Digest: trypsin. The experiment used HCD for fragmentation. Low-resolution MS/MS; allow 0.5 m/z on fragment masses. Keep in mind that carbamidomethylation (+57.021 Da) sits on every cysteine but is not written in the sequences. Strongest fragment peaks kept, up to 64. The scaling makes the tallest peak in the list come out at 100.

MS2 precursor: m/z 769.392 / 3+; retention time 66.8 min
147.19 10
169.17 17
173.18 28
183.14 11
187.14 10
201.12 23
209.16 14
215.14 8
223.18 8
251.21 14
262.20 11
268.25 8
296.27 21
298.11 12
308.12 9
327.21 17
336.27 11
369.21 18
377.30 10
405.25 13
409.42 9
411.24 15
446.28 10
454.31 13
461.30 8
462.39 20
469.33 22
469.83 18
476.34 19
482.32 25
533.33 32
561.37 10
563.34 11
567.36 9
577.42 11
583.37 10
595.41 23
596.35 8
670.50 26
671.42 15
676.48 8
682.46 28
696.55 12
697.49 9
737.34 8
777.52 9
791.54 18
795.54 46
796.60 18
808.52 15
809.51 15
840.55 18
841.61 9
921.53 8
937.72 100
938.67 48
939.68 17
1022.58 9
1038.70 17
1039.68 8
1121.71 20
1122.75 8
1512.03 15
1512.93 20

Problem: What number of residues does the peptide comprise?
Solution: Number of residues: 21.

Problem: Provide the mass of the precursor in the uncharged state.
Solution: 2305.154 Da, found by subtracting 1.00728 from the m/z and multiplying the difference by 3.

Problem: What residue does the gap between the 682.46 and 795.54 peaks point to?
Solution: The peaks are 113.08 apart, matching leucine or isoleucine (L/I) with residue mass 113.08.

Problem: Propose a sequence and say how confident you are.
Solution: VTLACHLPNDFTPAVHASLDK
Match confidence: firm, 99%

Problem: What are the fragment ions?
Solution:
ion	m/z
y1	147.19
a2	173.18
b2-18	183.14
b2	201.12
y2	262.20
b3-18	296.27
y4	462.39
y5	533.33
b10^2+	561.37
y6	670.50
y6 iso1	671.42
b6	682.46
b7-18	777.52
b7	795.54
b7 iso1	796.60
y8	840.55
y8 iso1	841.61
y9	937.72
y9 iso1	938.67
y10	1038.70
y10 iso1	1039.68
b10	1121.71
b10 iso1	1122.75

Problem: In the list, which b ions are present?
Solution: b2, b6, b7 and b10.